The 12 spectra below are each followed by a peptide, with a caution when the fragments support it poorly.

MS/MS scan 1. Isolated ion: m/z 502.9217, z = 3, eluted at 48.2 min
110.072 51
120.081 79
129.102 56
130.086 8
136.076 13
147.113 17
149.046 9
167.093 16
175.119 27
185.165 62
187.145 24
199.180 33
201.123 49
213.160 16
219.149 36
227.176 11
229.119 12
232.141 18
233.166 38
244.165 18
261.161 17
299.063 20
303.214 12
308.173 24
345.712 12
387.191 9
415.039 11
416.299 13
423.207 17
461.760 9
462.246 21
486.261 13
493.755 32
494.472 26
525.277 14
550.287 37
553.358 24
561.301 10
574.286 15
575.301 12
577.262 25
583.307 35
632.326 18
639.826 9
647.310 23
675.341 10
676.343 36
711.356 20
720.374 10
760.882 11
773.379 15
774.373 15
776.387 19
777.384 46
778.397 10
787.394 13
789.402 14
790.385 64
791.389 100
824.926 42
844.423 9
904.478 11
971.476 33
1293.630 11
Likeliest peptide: DLLH[Carbamidomethyl]PSPEEEKR (0.70)
Ion assignments:
110.072 51 Imm-H
120.081 79 none
129.102 56 none
130.086 8 none
136.076 13 none
147.113 17 none
149.046 9 none
167.093 16 none
175.119 27 y1
185.165 62 none
187.145 24 none
199.180 33 none
201.123 49 a2
213.160 16 none
219.149 36 none
227.176 11 none
229.119 12 b2
232.141 18 none
233.166 38 none
244.165 18 none
261.161 17 none
299.063 20 none
303.214 12 y2
308.173 24 none
345.712 12 none
387.191 9 none
415.039 11 none
416.299 13 none
423.207 17 none
461.760 9 none
462.246 21 none
486.261 13 none
493.755 32 none
494.472 26 none
525.277 14 none
550.287 37 none
553.358 24 none
561.301 10 y4
574.286 15 y9-H2O(2+)
575.301 12 none
577.262 25 none
583.307 35 none
632.326 18 none
639.826 9 y10(2+)
647.310 23 none
675.341 10 none
676.343 36 none
711.356 20 none
720.374 10 b6
760.882 11 none
773.379 15 none
774.373 15 none
776.387 19 none
777.384 46 none
778.397 10 none
787.394 13 y6
789.402 14 none
790.385 64 none
791.389 100 none
824.926 42 none
844.423 9 none
904.478 11 none
971.476 33 y8
1293.630 11 none

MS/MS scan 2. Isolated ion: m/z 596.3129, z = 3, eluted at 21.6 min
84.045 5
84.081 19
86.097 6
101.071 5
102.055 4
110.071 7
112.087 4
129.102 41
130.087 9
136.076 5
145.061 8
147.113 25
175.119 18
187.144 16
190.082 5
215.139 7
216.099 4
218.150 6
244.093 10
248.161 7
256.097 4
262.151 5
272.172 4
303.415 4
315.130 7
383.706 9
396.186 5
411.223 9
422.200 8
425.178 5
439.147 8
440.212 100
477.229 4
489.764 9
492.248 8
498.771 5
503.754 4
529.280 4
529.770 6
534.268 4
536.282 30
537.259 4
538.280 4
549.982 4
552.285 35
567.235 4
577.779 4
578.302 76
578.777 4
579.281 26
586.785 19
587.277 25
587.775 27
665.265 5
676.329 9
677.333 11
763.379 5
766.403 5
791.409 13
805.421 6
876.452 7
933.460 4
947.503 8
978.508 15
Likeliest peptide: QERAAAAAAAAAK[Carbamidomethyl]NGSSGK (0.30)
Ion assignments:
84.045 5 Imm-E-H2O
84.081 19 Imm-K-NH3
86.097 6 none
101.071 5 a1
102.055 4 Imm-E
110.071 7 none
112.087 4 Imm-R-NH3
129.102 41 y1-H2O
130.087 9 y1-NH3
136.076 5 none
145.061 8 none
147.113 25 y1
175.119 18 none
187.144 16 none
190.082 5 none
215.139 7 none
216.099 4 none
218.150 6 none
244.093 10 none
248.161 7 none
256.097 4 none
262.151 5 none
272.172 4 none
303.415 4 none
315.130 7 none
383.706 9 none
396.186 5 none
411.223 9 none
422.200 8 none
425.178 5 none
439.147 8 none
440.212 100 none
477.229 4 none
489.764 9 none
492.248 8 none
498.771 5 none
503.754 4 none
529.280 4 none
529.770 6 none
534.268 4 none
536.282 30 y12-H2O(2+)
537.259 4 none
538.280 4 b5-H2O
549.982 4 none
552.285 35 none
567.235 4 none
577.779 4 none
578.302 76 none
578.777 4 none
579.281 26 none
586.785 19 none
587.277 25 none
587.775 27 none
665.265 5 none
676.329 9 none
677.333 11 none
763.379 5 none
766.403 5 none
791.409 13 none
805.421 6 y8
876.452 7 y9
933.460 4 none
947.503 8 y10
978.508 15 none

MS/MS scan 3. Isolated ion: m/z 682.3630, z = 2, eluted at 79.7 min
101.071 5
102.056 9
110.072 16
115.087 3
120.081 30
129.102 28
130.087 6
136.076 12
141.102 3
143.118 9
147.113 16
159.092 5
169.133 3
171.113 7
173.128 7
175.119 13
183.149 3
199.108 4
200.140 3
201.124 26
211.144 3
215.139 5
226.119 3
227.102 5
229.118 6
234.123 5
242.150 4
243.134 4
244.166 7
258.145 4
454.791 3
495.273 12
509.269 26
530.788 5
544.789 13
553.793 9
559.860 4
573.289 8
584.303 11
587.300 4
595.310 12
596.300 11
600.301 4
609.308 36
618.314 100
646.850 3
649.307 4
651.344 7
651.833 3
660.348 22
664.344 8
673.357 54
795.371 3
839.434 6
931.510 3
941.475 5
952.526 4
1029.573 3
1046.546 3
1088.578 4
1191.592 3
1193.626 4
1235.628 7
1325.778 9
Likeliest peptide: unassigned

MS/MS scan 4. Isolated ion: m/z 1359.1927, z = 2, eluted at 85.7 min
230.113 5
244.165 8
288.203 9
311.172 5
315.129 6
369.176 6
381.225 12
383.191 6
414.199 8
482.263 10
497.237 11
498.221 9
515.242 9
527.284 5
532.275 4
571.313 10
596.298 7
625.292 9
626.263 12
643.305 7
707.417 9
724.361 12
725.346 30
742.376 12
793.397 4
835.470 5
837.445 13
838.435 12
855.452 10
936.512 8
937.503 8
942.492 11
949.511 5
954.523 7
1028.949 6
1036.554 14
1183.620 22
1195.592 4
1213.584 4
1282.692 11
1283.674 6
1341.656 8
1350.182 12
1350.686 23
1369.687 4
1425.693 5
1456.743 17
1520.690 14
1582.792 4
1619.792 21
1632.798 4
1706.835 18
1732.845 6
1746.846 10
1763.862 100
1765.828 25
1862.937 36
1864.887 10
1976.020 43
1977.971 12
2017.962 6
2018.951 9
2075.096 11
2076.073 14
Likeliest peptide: QTVADQVLVGSYC[Propionamide]VFSNQGGLVHPK (0.90)
Modifications: propionamide on C13
Chemical formula: C120H189N33O37S
Precursor mass error: +2.4 ppm
Bonds covered: 17 of 24
Taxon: Homo sapiens
Stretches of unproven order: Q1-T2, V3-D5, G19-V22, P24-K25
Ion assignments:
230.113 5 b2
244.165 8 y2
288.203 9 none
311.172 5 b3-H2O
315.129 6 ADQ internal
369.176 6 none
381.225 12 y3
383.191 6 b4-NH3
414.199 8 VADQ internal
482.263 10 none
497.237 11 b5-H2O
498.221 9 b5-NH3
515.242 9 b5
527.284 5 none
532.275 4 none
571.313 10 none
596.298 7 none
625.292 9 b6-H2O
626.263 12 none
643.305 7 b6
707.417 9 y7
724.361 12 b7-H2O
725.346 30 b7-NH3
742.376 12 b7
793.397 4 none
835.470 5 y8
837.445 13 b8-H2O
838.435 12 b8-NH3
855.452 10 b8
936.512 8 b9-H2O
937.503 8 b9-NH3
942.492 11 none
949.511 5 y9
954.523 7 b9
1028.949 6 none
1036.554 14 y10
1183.620 22 y11
1195.592 4 none
1213.584 4 none
1282.692 11 y12
1283.674 6 none
1341.656 8 none
1350.182 12 p-H2O(2+)
1350.686 23 p-NH3(2+)
1369.687 4 none
1425.693 5 none
1456.743 17 y13
1520.690 14 none
1582.792 4 none
1619.792 21 y14
1632.798 4 none
1706.835 18 y15
1732.845 6 none
1746.846 10 y16-NH3
1763.862 100 y16
1765.828 25 none
1862.937 36 y17
1864.887 10 b17-H2O
1976.020 43 y18
1977.971 12 none
2017.962 6 none
2018.951 9 none
2075.096 11 y19
2076.073 14 none

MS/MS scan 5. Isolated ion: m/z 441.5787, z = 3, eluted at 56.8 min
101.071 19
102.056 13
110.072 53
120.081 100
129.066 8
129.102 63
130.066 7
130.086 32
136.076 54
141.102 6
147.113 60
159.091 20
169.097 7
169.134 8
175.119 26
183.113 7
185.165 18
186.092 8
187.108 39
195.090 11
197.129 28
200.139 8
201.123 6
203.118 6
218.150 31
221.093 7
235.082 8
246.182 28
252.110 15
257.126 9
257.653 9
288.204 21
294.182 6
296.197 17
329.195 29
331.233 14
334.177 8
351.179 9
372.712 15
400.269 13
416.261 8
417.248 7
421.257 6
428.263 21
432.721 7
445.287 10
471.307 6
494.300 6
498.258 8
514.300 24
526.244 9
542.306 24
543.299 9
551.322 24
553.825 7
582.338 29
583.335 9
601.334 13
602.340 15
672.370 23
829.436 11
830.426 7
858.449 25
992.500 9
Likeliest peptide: RATVNT[Dehydrated]FGYIAK (0.90)
Modifications: dehydration on T6
Chemical formula: C61H95N17O16
Precursor mass error: +0.0 ppm
Bonds covered: 8 of 11
Taxon: Homo sapiens
Stretches of unproven order: R1-T3, T6-F7
Ion assignments:
101.071 19 none
102.056 13 none
110.072 53 none
120.081 100 Imm-F
129.066 8 none
129.102 63 y1-H2O
130.066 7 none
130.086 32 y1-NH3
136.076 54 Imm-Y
141.102 6 none
147.113 60 y1
159.091 20 none
169.097 7 none
169.134 8 none
175.119 26 none
183.113 7 none
185.165 18 none
186.092 8 none
187.108 39 none
195.090 11 none
197.129 28 none
200.139 8 y2-H2O
201.123 6 y2-NH3
203.118 6 none
218.150 31 y2
221.093 7 none
235.082 8 none
246.182 28 none
252.110 15 none
257.126 9 none
257.653 9 none
288.204 21 none
294.182 6 none
296.197 17 none
329.195 29 b3
331.233 14 y3
334.177 8 GYI internal
351.179 9 none
372.712 15 none
400.269 13 a4
416.261 8 none
417.248 7 none
421.257 6 none
428.263 21 b4
432.721 7 none
445.287 10 none
471.307 6 none
494.300 6 y4
498.258 8 none
514.300 24 none
526.244 9 none
542.306 24 b5
543.299 9 none
551.322 24 y5
553.825 7 none
582.338 29 none
583.335 9 none
601.334 13 none
602.340 15 none
672.370 23 none
829.436 11 b8
830.426 7 none
858.449 25 none
992.500 9 b9

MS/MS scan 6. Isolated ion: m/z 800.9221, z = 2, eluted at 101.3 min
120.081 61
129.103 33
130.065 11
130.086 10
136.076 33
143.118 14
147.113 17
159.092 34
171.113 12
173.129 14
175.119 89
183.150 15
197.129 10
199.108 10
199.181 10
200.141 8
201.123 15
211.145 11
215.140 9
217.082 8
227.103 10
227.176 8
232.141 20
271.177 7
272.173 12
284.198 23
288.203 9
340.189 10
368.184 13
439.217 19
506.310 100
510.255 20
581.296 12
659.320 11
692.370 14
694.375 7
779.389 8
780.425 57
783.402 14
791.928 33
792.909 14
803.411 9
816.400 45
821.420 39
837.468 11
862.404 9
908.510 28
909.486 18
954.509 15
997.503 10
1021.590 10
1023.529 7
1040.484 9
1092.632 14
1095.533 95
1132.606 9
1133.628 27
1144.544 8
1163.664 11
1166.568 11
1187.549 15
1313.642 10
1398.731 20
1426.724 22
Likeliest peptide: GLLLFVDEADAFLR, carrying a sodium ion in place of a proton (+21.982 Da) at an undetermined site (0.90)
Ion assignments:
120.081 61 Imm-F
129.103 33 none
130.065 11 none
130.086 10 none
136.076 33 none
143.118 14 a2
147.113 17 none
159.092 34 none
171.113 12 b2
173.129 14 none
175.119 89 y1
183.150 15 none
197.129 10 none
199.108 10 none
199.181 10 LL-CO internal
200.141 8 none
201.123 15 none
211.145 11 none
215.140 9 none
217.082 8 none
227.103 10 none
227.176 8 LL internal
232.141 20 none
271.177 7 y2-NH3
272.173 12 none
284.198 23 b3
288.203 9 y2
340.189 10 none
368.184 13 none
439.217 19 none
506.310 100 y4
510.255 20 none
581.296 12 none
659.320 11 y11(2+)
692.370 14 y6
694.375 7 none
779.389 8 none
780.425 57 b7
783.402 14 none
791.928 33 p-H2O(2+)
792.909 14 none
803.411 9 y7-H2O
816.400 45 none
821.420 39 y7
837.468 11 none
862.404 9 none
908.510 28 none
909.486 18 none
954.509 15 none
997.503 10 none
1021.590 10 none
1023.529 7 none
1040.484 9 none
1092.632 14 none
1095.533 95 b10
1132.606 9 none
1133.628 27 none
1144.544 8 none
1163.664 11 none
1166.568 11 b11
1187.549 15 y10-NH3
1313.642 10 b12
1398.731 20 a13
1426.724 22 b13

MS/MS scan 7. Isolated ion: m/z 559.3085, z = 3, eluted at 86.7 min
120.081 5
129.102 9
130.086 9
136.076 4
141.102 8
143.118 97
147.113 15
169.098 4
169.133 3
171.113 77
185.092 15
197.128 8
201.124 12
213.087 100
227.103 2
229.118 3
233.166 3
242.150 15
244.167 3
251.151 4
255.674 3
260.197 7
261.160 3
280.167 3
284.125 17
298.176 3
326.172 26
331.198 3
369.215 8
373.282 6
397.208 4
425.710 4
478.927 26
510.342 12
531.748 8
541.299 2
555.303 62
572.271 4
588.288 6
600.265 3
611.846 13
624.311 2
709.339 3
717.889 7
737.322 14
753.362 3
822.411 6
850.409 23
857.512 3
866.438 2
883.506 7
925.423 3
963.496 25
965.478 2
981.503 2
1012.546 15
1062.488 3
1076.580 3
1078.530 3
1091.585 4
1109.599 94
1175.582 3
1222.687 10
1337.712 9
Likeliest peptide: GLAPDLPED[Dehydrated]LYHLIK (0.85)
Modifications: dehydration on D9
Chemical formula: C79H122N18O22
Precursor mass error: +3.3 ppm
Bonds covered: 11 of 14
Taxon: Homo sapiens
Stretches of unproven order: G1-L2, D9-Y11
Ion assignments:
120.081 5 none
129.102 9 y1-H2O
130.086 9 y1-NH3
136.076 4 Imm-Y
141.102 8 AP-CO internal
143.118 97 a2
147.113 15 y1
169.098 4 AP internal
169.133 3 none
171.113 77 b2
185.092 15 PD-CO internal
197.128 8 none
201.124 12 DL-CO internal
213.087 100 PD internal
227.103 2 PE internal
229.118 3 DL internal
233.166 3 none
242.150 15 b3
244.167 3 none
251.151 4 HL internal
255.674 3 y4(2+)
260.197 7 y2
261.160 3 none
280.167 3 none
284.125 17 APD internal
298.176 3 none
326.172 26 PDL internal
331.198 3 none
369.215 8 none
373.282 6 y3
397.208 4 LAPD internal
425.710 4 none
478.927 26 y12(3+)
510.342 12 y4
531.748 8 none
541.299 2 none
555.303 62 y9(2+)
572.271 4 none
588.288 6 none
600.265 3 PED[Dehydrated]LY internal
611.846 13 y10(2+)
624.311 2 none
709.339 3 none
717.889 7 y12(2+)
737.322 14 PED[Dehydrated]LYH internal
753.362 3 none
822.411 6 none
850.409 23 none
857.512 3 none
866.438 2 none
883.506 7 y7
925.423 3 none
963.496 25 none
965.478 2 none
981.503 2 none
1012.546 15 y8
1062.488 3 none
1076.580 3 none
1078.530 3 none
1091.585 4 y9-H2O
1109.599 94 y9
1175.582 3 none
1222.687 10 y10
1337.712 9 y11

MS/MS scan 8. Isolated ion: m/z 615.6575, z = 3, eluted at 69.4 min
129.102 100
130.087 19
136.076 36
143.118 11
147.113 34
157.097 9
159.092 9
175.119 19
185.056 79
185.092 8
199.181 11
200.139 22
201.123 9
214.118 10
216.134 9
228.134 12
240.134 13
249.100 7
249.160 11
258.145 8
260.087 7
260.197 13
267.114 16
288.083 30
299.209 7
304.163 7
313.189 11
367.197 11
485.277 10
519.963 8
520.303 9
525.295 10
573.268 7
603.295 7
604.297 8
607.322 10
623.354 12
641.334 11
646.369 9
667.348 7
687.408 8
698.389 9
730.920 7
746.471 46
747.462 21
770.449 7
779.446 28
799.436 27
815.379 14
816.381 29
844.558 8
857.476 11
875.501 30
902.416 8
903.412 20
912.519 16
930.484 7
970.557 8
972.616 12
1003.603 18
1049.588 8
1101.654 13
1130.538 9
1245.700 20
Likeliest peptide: [Carbamidomethyl]-DDPSKPVHLTAFLGYK (0.45) or DD[Carbamidomethyl]PSKPVHLTAFLGYK (0.15) or D[Carbamidomethyl]DPSKPVHLTAFLGYK (0.15)
Ion assignments, taking the likeliest candidate:
129.102 100 y1-H2O
130.087 19 y1-NH3
136.076 36 Imm-Y
143.118 11 none
147.113 34 y1
157.097 9 none
159.092 9 none
175.119 19 none
185.056 79 none
185.092 8 none
199.181 11 none
200.139 22 none
201.123 9 none
214.118 10 none
216.134 9 none
228.134 12 none
240.134 13 none
249.100 7 none
249.160 11 none
258.145 8 none
260.087 7 a2
260.197 13 none
267.114 16 none
288.083 30 b2
299.209 7 none
304.163 7 none
313.189 11 PSK internal
367.197 11 y3
485.277 10 none
519.963 8 y14(3+)
520.303 9 none
525.295 10 y9(2+)
573.268 7 none
603.295 7 none
604.297 8 none
607.322 10 none
623.354 12 y11(2+)
641.334 11 none
646.369 9 PSKPVH internal
667.348 7 none
687.408 8 y12(2+)
698.389 9 y6
730.920 7 y13(2+)
746.471 46 none
747.462 21 none
770.449 7 none
779.446 28 y14(2+)
799.436 27 y7
815.379 14 none
816.381 29 none
844.558 8 none
857.476 11 none
875.501 30 none
902.416 8 none
903.412 20 none
912.519 16 y8
930.484 7 none
970.557 8 none
972.616 12 none
1003.603 18 none
1049.588 8 y9
1101.654 13 none
1130.538 9 none
1245.700 20 y11

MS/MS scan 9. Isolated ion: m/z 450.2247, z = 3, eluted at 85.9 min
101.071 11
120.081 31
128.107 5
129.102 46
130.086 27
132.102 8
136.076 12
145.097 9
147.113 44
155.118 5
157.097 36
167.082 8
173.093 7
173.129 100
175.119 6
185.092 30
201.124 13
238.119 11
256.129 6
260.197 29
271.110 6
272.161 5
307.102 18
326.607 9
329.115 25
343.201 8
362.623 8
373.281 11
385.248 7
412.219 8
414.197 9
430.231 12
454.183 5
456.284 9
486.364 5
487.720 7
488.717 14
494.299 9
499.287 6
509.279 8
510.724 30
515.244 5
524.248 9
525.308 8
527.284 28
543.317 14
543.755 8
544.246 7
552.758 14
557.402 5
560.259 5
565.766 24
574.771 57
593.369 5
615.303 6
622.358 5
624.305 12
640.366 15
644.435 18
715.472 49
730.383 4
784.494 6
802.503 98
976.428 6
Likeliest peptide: TVTAMDVVYALK with a potassium ion in place of a proton (+37.956 Da); the site is not settled (0.90)
Taxon: Homo sapiens
Ion assignments:
101.071 11 none
120.081 31 none
128.107 5 none
129.102 46 y1-H2O
130.086 27 y1-NH3
132.102 8 none
136.076 12 Imm-Y
145.097 9 none
147.113 44 y1
155.118 5 none
157.097 36 none
167.082 8 none
173.093 7 none
173.129 100 a2
175.119 6 none
185.092 30 none
201.124 13 b2
238.119 11 none
256.129 6 none
260.197 29 y2
271.110 6 none
272.161 5 VTA internal
307.102 18 none
326.607 9 none
329.115 25 none
343.201 8 none
362.623 8 none
373.281 11 none
385.248 7 none
412.219 8 none
414.197 9 none
430.231 12 none
454.183 5 none
456.284 9 none
486.364 5 none
487.720 7 none
488.717 14 none
494.299 9 y4
499.287 6 none
509.279 8 none
510.724 30 none
515.244 5 y9-H2O(2+)
524.248 9 y9(2+)
525.308 8 none
527.284 28 none
543.317 14 none
543.755 8 none
544.246 7 none
552.758 14 none
557.402 5 none
560.259 5 none
565.766 24 y10-H2O(2+)
574.771 57 y10(2+)
593.369 5 y5
615.303 6 y11-H2O(2+)
622.358 5 none
624.305 12 y11(2+)
640.366 15 none
644.435 18 none
715.472 49 none
730.383 4 none
784.494 6 none
802.503 98 none
976.428 6 none

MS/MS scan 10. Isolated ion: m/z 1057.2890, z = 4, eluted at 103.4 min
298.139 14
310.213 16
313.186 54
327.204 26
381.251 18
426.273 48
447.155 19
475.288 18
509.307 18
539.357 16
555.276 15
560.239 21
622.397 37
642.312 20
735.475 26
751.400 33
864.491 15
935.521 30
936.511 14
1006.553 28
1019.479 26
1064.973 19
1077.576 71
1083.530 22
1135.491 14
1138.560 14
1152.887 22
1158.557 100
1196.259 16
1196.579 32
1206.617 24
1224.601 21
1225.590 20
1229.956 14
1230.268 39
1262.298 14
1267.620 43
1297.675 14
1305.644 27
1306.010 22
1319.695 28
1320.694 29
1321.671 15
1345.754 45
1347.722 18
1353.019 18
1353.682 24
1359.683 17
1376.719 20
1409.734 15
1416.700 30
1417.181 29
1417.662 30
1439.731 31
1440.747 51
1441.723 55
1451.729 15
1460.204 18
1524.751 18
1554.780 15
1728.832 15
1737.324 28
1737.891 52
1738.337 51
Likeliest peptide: AVAALLTIPEAEKSPLMSEFQSQISSNPELAAIFESIQK with a calcium ion in place of two protons (+37.947 Da); the site is not settled (0.40)
Ion assignments:
298.139 14 PEA internal
310.213 16 none
313.186 54 b4
327.204 26 none
381.251 18 none
426.273 48 b5
447.155 19 none
475.288 18 y4
509.307 18 none
539.357 16 b6
555.276 15 PEAEK internal
560.239 21 none
622.397 37 b7-H2O
642.312 20 PEAEKS internal
735.475 26 b8-H2O
751.400 33 y6
864.491 15 y7
935.521 30 y8
936.511 14 none
1006.553 28 y9
1019.479 26 none
1064.973 19 none
1077.576 71 none
1083.530 22 none
1135.491 14 none
1138.560 14 none
1152.887 22 none
1158.557 100 y31(3+)
1196.259 16 y32(3+)
1196.579 32 none
1206.617 24 none
1224.601 21 none
1225.590 20 none
1229.956 14 none
1230.268 39 none
1262.298 14 none
1267.620 43 y34(3+)
1297.675 14 none
1305.644 27 none
1306.010 22 none
1319.695 28 none
1320.694 29 none
1321.671 15 b25(2+)
1345.754 45 none
1347.722 18 none
1353.019 18 none
1353.682 24 none
1359.683 17 none
1376.719 20 none
1409.734 15 none
1416.700 30 y25(2+)
1417.181 29 none
1417.662 30 none
1439.731 31 none
1440.747 51 none
1441.723 55 none
1451.729 15 none
1460.204 18 y26(2+)
1524.751 18 none
1554.780 15 none
1728.832 15 y31-NH3(2+)
1737.324 28 y31(2+)
1737.891 52 none
1738.337 51 b33(2+)

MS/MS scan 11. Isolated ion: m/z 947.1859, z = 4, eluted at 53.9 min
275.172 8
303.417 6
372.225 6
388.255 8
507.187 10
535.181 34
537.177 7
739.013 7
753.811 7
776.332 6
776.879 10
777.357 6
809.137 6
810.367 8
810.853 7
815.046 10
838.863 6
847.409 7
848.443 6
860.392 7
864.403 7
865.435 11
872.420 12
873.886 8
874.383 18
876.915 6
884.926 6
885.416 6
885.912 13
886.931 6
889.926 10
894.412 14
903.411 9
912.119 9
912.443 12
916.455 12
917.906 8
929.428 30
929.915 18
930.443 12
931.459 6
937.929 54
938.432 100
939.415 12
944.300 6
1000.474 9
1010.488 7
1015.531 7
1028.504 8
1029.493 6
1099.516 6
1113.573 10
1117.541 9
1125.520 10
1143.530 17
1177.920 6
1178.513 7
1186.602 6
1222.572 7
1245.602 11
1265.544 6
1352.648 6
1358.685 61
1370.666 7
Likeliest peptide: unidentified

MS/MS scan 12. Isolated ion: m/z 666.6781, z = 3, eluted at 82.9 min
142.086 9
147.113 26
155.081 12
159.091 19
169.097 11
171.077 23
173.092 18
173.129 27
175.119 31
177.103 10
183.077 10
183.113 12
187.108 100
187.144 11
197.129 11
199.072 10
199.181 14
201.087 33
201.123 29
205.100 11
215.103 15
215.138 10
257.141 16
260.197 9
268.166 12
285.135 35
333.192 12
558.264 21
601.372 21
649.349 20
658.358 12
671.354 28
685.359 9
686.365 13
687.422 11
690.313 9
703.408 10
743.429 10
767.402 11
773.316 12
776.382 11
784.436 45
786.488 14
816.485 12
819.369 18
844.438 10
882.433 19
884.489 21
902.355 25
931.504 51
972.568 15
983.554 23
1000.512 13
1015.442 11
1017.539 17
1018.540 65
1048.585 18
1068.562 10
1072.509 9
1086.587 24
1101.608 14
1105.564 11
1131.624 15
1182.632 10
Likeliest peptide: VTEGLVDVILYH[Carbamidomethyl]QPDDK (0.20) or VTEGLVDVILYHQPDD[Carbamidomethyl]K (0.05) or VTEGLVDVILYHQPD[Carbamidomethyl]DK (0.05)
Ion assignments, taking the likeliest candidate:
142.086 9 none
147.113 26 y1
155.081 12 none
159.091 19 none
169.097 11 none
171.077 23 none
173.092 18 none
173.129 27 a2
175.119 31 none
177.103 10 none
183.077 10 none
183.113 12 b2-H2O
187.108 100 none
187.144 11 none
197.129 11 none
199.072 10 none
199.181 14 none
201.087 33 none
201.123 29 b2
205.100 11 none
215.103 15 none
215.138 10 none
257.141 16 none
260.197 9 none
268.166 12 none
285.135 35 none
333.192 12 none
558.264 21 none
601.372 21 none
649.349 20 none
658.358 12 none
671.354 28 none
685.359 9 none
686.365 13 none
687.422 11 none
690.313 9 none
703.408 10 none
743.429 10 none
767.402 11 none
773.316 12 none
776.382 11 none
784.436 45 none
786.488 14 none
816.485 12 none
819.369 18 none
844.438 10 none
882.433 19 none
884.489 21 none
902.355 25 none
931.504 51 none
972.568 15 none
983.554 23 none
1000.512 13 none
1015.442 11 none
1017.539 17 none
1018.540 65 none
1048.585 18 none
1068.562 10 none
1072.509 9 y8
1086.587 24 none
1101.608 14 none
1105.564 11 none
1131.624 15 none
1182.632 10 none

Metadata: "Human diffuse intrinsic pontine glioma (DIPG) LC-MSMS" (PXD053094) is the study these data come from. The sample under study is from Homo sapiens. The study examines how H3.3K27M oncohistones drive CREB5/ID1 expression to sustain stem-like states in diffuse intrinsic pontine glioma cells, and how CREB5 cooperates with BRG1. Flag-tag immunoprecipitation coupled with mass spectrometry was used to identify interaction partners of a Flag-tagged bait, compared with an empty-vector control. Conditions of this sample: material: anti-Flag immunoprecipitate from whole-cell lysate; extract: Flag affinity pull-down, SDS-PAGE gel bands. Protein digestion was performed with trypsin. Note that the data were acquired on Q Exactive HF with HCD fragmentation.